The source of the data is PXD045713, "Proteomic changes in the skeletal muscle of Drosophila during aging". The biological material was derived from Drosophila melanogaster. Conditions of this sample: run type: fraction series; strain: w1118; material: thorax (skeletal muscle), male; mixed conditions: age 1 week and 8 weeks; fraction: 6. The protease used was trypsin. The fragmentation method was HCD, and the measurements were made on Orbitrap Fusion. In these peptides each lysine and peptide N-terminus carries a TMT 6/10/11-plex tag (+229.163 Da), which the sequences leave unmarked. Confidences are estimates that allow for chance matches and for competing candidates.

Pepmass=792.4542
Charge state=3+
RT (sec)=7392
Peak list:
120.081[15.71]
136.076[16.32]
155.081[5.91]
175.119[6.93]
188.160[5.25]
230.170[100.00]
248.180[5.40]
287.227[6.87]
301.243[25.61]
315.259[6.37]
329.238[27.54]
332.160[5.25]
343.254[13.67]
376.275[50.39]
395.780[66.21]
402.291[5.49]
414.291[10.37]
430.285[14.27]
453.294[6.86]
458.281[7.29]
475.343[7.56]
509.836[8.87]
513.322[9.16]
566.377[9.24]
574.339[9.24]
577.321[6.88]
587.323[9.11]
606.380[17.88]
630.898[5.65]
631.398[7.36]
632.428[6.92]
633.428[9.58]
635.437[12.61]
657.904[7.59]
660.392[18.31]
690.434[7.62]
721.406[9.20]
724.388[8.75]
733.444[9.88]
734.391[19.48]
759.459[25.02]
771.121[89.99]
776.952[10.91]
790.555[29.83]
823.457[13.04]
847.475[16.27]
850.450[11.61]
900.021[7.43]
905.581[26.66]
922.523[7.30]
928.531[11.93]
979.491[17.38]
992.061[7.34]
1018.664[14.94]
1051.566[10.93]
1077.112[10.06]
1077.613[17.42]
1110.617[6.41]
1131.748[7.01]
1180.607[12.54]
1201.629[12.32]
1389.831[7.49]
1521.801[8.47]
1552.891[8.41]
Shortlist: {"VTM[Oxidation]FVYEELIDGKK": "99%"}
Formula: C101[13C]12H182N19[15N]3O30S
Precursor error: -0.8 ppm
Share of listed intensity explained: 69%
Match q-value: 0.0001
Species: Drosophila melanogaster
Neutral mass: 2374.341 Da
Residues whose order the peaks leave open: G12-K13
Annotation:
120.081 → Imm-F
136.076 → Imm-Y
230.170 → intact tag
301.243 → a1
329.238 → b1
376.275 → y1
395.780 → y3++
402.291 → a2
430.285 → b2
453.294 → y4++
509.836 → y5++
513.322 → b3-CH4SO
566.377 → y6++
577.321 → b3
630.898 → y7++
631.398 → y7++ iso1
660.392 → b4-CH4SO
724.388 → b4
759.459 → b5-CH4SO
771.121 → parent-CH4SO+++
776.952 → y9++
790.555 → y3
823.457 → b5
900.021 → y11++
905.581 → y4
922.523 → b6-CH4SO
1018.664 → y5
1051.566 → b7-CH4SO
1131.748 → y6
1180.607 → b8-CH4SO
1389.831 → y8
1521.801 → b11-CH4SO
1552.891 → y9